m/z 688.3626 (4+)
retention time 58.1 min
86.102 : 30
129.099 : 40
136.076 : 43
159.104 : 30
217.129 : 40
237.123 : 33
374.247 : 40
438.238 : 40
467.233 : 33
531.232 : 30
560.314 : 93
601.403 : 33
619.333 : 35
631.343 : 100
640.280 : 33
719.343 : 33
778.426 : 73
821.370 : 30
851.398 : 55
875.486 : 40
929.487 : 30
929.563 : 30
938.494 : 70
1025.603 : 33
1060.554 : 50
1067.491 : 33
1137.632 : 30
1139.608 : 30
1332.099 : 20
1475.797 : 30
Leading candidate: DAINHSLNTDILRPVSEPFAAN[+0.9840]GGLK (prob. 0.60)
Annotated peaks:
631.343 → y7
560.314 → y6
778.426 → y8
938.494 → b17++
1060.554 → b19++
374.247 → y4
438.238 → y9++
875.486 → y9
929.487 → b17-H2O++

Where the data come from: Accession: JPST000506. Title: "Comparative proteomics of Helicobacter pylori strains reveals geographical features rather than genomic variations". Recorded for this sample: organism: Helicobacter pylori. enzyme=trypsin.